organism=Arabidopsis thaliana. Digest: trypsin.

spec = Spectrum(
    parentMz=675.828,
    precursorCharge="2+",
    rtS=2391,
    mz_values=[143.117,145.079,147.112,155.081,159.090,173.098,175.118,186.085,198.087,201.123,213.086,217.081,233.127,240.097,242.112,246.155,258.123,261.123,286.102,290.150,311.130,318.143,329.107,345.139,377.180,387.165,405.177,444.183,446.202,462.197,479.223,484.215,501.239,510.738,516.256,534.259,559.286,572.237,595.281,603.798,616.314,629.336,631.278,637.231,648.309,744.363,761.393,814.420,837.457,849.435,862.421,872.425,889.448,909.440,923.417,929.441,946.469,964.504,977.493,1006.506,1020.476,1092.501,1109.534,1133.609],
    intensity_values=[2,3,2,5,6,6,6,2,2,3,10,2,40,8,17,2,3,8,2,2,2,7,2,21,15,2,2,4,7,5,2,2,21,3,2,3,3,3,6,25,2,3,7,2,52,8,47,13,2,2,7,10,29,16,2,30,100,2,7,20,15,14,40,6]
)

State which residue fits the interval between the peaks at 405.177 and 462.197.
The observed gap, 57.020, agrees with the residue mass of glycine (G), 57.021.

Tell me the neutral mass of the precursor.
Evaluating 2 × (m/z − 1.00728) gives 1349.641 Da.

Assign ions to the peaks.
- 345.139: y3
- 501.239: y4
- 648.309: y5
- 761.393: y6
- 889.448: y7
- 946.469: y8
- 1109.534: y9
- 603.798: y10 2+
- 242.112: b3
- 405.177: b4
- 462.197: b5
- 1006.506: b9
- 484.215: y4-NH3
- 631.278: y5-NH3
- 744.363: y6-NH3
- 872.425: y7-NH3
- 929.441: y8-NH3
- 1092.501: y9-NH3
- 595.281: y10-NH3 2+
- 387.165: b4-H2O
- 444.183: b5-H2O
- 572.237: b6-H2O
- 377.180: a4
- 155.081: internal GP
- 186.085: internal GQ
- 213.086: internal PD
- 233.127: internal PY-CO
- 261.123: internal PY
- 318.143: internal GPY
- 446.202: internal PYGQ
- 516.256: internal FRPD
- 559.286: internal PYGQI

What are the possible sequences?
SGPYGQIFRPDN
Confidence in the match: secure

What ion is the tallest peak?
The peak at m/z 946.469 is y8: the last 8 residues (GQIFRPDN), charge 1+.

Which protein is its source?
Tubulin beta-7 chain (TUBB7, P29515), residues 78 to 89 (other genes whose proteins hold it: 3).

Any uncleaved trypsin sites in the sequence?
None were missed.

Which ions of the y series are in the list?
y3, y4, y5, y6, y7, y8, y9 and y10.